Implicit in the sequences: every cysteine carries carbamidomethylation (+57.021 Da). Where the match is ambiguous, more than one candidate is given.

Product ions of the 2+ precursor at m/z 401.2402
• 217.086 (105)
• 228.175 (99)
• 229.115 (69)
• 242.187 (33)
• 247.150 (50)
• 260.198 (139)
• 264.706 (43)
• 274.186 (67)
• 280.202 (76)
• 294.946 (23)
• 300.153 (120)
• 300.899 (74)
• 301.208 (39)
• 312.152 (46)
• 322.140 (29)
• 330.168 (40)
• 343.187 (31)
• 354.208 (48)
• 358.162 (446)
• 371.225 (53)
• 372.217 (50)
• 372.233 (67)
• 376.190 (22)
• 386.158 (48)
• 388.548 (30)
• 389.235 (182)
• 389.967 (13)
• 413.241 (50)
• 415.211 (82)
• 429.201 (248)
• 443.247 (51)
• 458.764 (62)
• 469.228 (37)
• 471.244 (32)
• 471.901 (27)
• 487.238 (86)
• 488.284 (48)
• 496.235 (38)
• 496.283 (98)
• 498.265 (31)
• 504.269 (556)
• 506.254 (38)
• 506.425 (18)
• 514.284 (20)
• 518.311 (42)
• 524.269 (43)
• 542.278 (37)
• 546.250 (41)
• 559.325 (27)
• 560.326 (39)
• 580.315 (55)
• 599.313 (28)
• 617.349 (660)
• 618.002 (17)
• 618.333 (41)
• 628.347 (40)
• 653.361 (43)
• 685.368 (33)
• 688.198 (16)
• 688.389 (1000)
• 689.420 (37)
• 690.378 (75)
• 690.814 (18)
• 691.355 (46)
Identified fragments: {"y2 +LK": 260.198, "y3 +E": 389.235, "y4 +D": 504.269, "y5 +L": 617.349, "y6 +A": 688.389, "b4": 413.241, "b5 +E": 542.278, "y2-H2O": 242.187, "y3-H2O": 371.225, "y3-NH3": 372.217, "y4-NH3": 487.238, "b3-H2O": 280.202, "b5-H2O": 524.269, "a5": 514.284, "LDE internal": 358.162, "ALDE internal": 429.201, "LDEL internal": 471.244}
Proposed sequence: LALDELK - very high
Molecular formula: C36H64N8O12; Precursor mass error: +1.8 ppm; Bond coverage: 5 of 6; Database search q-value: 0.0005; Source protein: Indole-3-glycerol phosphate synthase (trpC, Q57CZ8); Location: 24-30; Organism: Brucella abortus; Precursor neutral mass: 800.466 Da; Residues whose order the peaks leave open: L6-K7

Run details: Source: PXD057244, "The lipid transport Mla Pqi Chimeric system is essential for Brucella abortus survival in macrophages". The sample was obtained from Brucella abortus. Experimental condition: material: cell lysate; extract: Strep-tag affinity pull-down of MpcA (MagStrep XT beads). The peptides come from proteins digested with trypsin. The spectra were recorded on timsTOF Pro.